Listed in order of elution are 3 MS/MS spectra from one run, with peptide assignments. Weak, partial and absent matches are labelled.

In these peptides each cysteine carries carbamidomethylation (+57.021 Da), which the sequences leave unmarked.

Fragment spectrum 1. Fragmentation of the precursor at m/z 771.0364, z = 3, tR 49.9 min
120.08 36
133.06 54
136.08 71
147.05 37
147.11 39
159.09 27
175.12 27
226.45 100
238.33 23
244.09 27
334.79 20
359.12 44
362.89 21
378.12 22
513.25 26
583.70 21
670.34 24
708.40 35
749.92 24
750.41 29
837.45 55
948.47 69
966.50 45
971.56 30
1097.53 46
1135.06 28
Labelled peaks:
m/z 175.12: y1 +R
m/z 708.40: y6
m/z 837.45: y7 +E
m/z 966.50: y8 +E
m/z 1097.53: y9 +M
m/z 244.09: b2 +DQ
m/z 359.12: b3 +D
m/z 670.34: b6 +IVV
m/z 948.47: y8-H2O
m/z 120.08: Imm-F
Matches: {"DQDIVVVGGGDSAMEEATFLTR at M+1": "90%"}

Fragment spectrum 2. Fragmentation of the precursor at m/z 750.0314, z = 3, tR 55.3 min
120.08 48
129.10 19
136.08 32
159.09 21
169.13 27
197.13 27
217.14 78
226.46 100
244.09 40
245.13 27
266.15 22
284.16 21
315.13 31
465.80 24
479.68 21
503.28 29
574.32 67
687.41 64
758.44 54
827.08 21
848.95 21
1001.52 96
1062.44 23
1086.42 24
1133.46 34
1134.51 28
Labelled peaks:
m/z 503.28: y4
m/z 574.32: y5 +A
m/z 687.41: y6 +I
m/z 758.44: y7 +A
m/z 1001.52: y9 +DQ
m/z 245.13: b2 +MI
m/z 1062.44: b11
m/z 1133.46: b12 +A
m/z 129.10: y1-H2O
m/z 217.14: a2
m/z 244.09: int(DQ)
Matches: {"MIGGDTSGIDDAIDQAIADLQK at M+1": "90%"}

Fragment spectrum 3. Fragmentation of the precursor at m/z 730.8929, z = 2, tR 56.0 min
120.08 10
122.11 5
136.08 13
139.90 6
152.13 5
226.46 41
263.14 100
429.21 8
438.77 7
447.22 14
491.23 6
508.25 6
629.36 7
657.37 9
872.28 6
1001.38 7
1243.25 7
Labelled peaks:
m/z 263.14: y2 +PF
m/z 447.22: y4 +PS
m/z 657.37: b7
m/z 429.21: y4-H2O
m/z 629.36: a7
m/z 120.08: Imm-F
Matches: {"ISIGGQTFPLPSPF": "60%", "something unlisted": "40%"}

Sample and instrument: The study examines the function of DivIVA-domain proteins of Mycobacterium smegmatis, here the interaction partners of Msm5083 in lipid biogenesis. Anti-FLAG immunoprecipitates from a strain expressing 3XFLAG-tagged Msm5083 and from a control strain carrying the empty 3XFLAG vector, both grown 12 h, were compared in four biological replicates each. Conditions of this sample: organism: Mycobacterium smegmatis; material: cell lysate immunoprecipitate; treatment: anti-FLAG pull-down; time: 12 h growth. Proteins were subjected to digestion with trypsin. The instrument in this experiment was orbitrap; ions were fragmented by HCD.